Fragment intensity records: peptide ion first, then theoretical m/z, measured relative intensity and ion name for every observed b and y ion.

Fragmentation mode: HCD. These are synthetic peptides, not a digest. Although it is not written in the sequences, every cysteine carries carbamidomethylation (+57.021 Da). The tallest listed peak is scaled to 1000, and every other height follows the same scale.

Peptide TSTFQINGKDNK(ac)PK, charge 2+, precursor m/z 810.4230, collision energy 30
244.166; 720 <y2>
290.135; 80 <b3>
414.271; 70 <y3>
528.314; 290 <y4>
565.262; 110 <b5>
592.325; 110 <y10^2+>
643.341; 240 <y5>
665.859; 330 <y11^2+>
716.383; 360 <y12^2+>
759.899; 70 <y13^2+>
771.436; 60 <y6>
828.457; 310 <y7>
942.500; 1000 <y8>
1055.584; 710 <y9>
1092.532; 60 <b10>
1183.643; 250 <y10>
1376.680; 100 <b12>

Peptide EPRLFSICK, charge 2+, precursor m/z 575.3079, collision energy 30
147.113; 100 <y1>
307.143; 260 <y2>
420.228; 20 <y3>
462.260; 10 <y7^2+>
507.260; 40 <y4>
510.787; 1000 <y8^2+>
643.356; 20 <b5>
654.328; 20 <y5>
730.388; 80 <b6>
767.412; 20 <y6>
843.472; 170 <b7>
1003.503; 70 <b8>

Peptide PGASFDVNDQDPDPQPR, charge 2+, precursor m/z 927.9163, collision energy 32
155.081; 60 <b2>
175.119; 20 <y1>
226.119; 90 <b3>
272.172; 90 <y2>
313.151; 70 <b4>
460.219; 30 <b5>
497.283; 1000 <y4>
575.246; 160 <b6>
674.314; 30 <b7>
709.363; 290 <y6>
788.357; 20 <b8>
824.390; 40 <y7>
903.384; 40 <b9>
952.448; 50 <y8>
1031.443; 10 <b10>
1067.475; 40 <y9>
1146.470; 70 <b11>
1181.518; 80 <y10>
1280.587; 50 <y11>
1358.550; 50 <b13>
1395.614; 30 <y12>
1629.714; 10 <y14>

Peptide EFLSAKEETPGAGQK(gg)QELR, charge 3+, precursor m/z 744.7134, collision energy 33
175.119; 380 <y1>
277.118; 590 <b2>
288.203; 380 <y2>
390.202; 130 <b3>
394.225; 90 <y5^2+>
417.246; 200 <y3>
458.254; 50 <y6^2+>
477.234; 50 <b4>
486.765; 110 <y7^2+>
522.283; 100 <y8^2+>
545.304; 470 <y4>
548.271; 50 <b5>
550.794; 50 <y9^2+>
599.320; 1000 <y10^2+>
649.844; 110 <y11^2+>
787.442; 700 <y5>
805.409; 90 <b7>
842.934; 160 <y14^2+>
844.418; 50 <b15^2+>
878.453; 100 <y15^2+>
915.501; 220 <y6>
921.969; 200 <y16^2+>
934.452; 150 <b8>
972.522; 810 <y7>
978.511; 190 <y17^2+>
1035.499; 200 <b9>
1043.559; 260 <y8>
1100.581; 430 <y9>
1197.633; 840 <y10>
1298.681; 100 <y11>
1427.724; 60 <y12>
1556.766; 70 <y13>

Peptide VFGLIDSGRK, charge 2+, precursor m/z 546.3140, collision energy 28
147.113; 130 <y1>
247.144; 400 <b2>
304.166; 520 <b3>
338.193; 40 <y6^2+>
360.235; 30 <y3>
394.735; 70 <y7^2+>
417.250; 210 <b4>
423.246; 570 <y8^2+>
447.267; 270 <y4>
473.261; 10 <b9^2+>
496.780; 820 <y9^2+>
530.334; 60 <b5>
562.294; 580 <y5>
645.361; 30 <b6>
675.378; 720 <y6>
845.484; 1000 <y8>
945.515; 20 <b9>
992.552; 150 <y9>